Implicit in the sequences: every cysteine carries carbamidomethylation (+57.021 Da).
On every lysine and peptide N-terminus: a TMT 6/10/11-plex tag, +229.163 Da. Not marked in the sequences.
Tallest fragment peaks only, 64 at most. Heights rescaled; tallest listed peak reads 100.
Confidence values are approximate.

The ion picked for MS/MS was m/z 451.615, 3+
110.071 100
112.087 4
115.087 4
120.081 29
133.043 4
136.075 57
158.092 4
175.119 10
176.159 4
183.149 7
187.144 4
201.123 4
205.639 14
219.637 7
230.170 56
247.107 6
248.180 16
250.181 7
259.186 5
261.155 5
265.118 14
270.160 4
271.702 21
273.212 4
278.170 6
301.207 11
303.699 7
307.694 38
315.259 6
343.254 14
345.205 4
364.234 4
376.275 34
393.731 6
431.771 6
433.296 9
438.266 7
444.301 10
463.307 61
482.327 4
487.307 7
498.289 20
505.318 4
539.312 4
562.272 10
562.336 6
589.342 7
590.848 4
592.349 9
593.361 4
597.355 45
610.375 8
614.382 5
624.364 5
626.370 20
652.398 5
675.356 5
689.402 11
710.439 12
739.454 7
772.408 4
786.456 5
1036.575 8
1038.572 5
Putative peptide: LRDLYSK - 0.99
Elemental formula: C56[13C]8H107N13[15N]2O16; Calculated mass: 1351.8229 Da; Backbone bonds with an ion: 6 of 6; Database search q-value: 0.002; Protein match: ADAMTS-like protein 1 (Adamtsl1, Q8BLI0); Protein positions: 1068-1074; Termini: one end was not made by the enzyme; Stretches of unproven order: none
Marked peaks: {"463.307": "y2", "136.075": "Y immonium", "230.170": "intact tag", "597.355": "b3-17", "307.694": "b3^2+", "376.275": "y1", "626.370": "y3", "343.254": "b1", "710.439": "b4-17", "739.454": "y4", "250.181": "b2^2+", "315.259": "a1", "614.382": "b3", "482.327": "b2-17", "364.234": "b4^2+", "112.087": "R-17 immonium"}

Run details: organism=Mus musculus. The sample: material: primary lung fibroblasts; tmt channels: control, hypoosmotic, hyperosmotic, low temperature, high temperature (duplicates) mixed in one run. Digestion enzyme: trypsin. The peptide ions were fragmented by HCD; the mass spectrometer was Q Exactive.